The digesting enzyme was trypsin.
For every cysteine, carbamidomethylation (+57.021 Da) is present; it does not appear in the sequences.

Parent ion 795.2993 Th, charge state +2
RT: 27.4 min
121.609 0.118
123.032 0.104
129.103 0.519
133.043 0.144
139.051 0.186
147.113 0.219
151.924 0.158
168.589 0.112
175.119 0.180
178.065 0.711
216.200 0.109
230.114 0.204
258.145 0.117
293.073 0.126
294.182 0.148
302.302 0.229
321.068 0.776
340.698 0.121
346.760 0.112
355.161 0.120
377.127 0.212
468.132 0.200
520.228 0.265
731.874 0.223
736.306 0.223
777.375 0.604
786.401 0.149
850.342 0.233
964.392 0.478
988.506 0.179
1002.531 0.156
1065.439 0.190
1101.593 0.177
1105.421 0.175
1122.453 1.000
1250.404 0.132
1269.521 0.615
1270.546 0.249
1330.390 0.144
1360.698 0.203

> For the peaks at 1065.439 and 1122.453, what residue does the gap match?
Gap 57.014: glycine (G), residue mass 57.021.

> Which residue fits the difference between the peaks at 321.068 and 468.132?
The gap comes to 147.064. The residue that fits is phenylalanine (F), residue mass 147.068.

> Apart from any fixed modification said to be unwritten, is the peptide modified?
No, there is none to report.

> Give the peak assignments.
175.119	y1 +R
520.228	y4 +NCA
736.306	y6 +TD
850.342	y7 +N
964.392	y8 +N
1065.439	y9 +T
1122.453	y10 +G
1269.521	y11 +F
321.068	b2 +CC
468.132	b3 +F
1105.421	y10-NH3
133.043	a1
293.073	a2

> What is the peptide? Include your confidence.
CCFGTNNTDNCAR
Match probability: 99%

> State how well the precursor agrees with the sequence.
Using the theoretical m/z of 795.2981, one obtains an error of +1.5 ppm.

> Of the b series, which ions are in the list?
b2 and b3.

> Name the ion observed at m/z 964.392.
The ion observed at m/z 964.392 is y8. It represents the last 8 residues (NNTDNCAR), charge 1+.